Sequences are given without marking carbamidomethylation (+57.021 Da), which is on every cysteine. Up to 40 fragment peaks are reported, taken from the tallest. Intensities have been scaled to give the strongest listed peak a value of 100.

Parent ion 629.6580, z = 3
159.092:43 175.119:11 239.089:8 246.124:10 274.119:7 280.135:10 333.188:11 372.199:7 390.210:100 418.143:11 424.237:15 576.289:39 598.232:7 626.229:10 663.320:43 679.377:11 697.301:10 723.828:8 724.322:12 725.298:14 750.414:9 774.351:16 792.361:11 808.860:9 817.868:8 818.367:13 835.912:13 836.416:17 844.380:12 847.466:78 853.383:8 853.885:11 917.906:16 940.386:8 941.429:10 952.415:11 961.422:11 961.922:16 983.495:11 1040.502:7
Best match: NDEKTPQGAVPAYLLDR
Match confidence: 90%
PTMs: none
Elemental formula: C82H131N23O28
Calculated mass: 1885.9534 Da
Share of listed intensity explained: 21%
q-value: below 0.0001
Protein: Ribosome biogenesis protein NSA2 homolog (NSA2, O95478)
Taxon: Homo sapiens
Order not shown by the fragments: N1-A9, Y13-D16
Fragment matches:
175.119,y1
424.237,y7++
679.377,y5
750.414,y6
847.466,y7
941.429,b9
1040.502,b10

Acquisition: The sample was obtained from Homo sapiens. The sample: strain: JVM2; material: nuclear protein extract; genotype: BioID2 only (control); treatment: doxycycline 0.1 ug/mL and biotin 50 uM; time: 24 h; extract: streptavidin pull-down of biotinylated proteins. Proteins were digested with trypsin. Instrument: Orbitrap Fusion Lumos (fragmentation by HCD).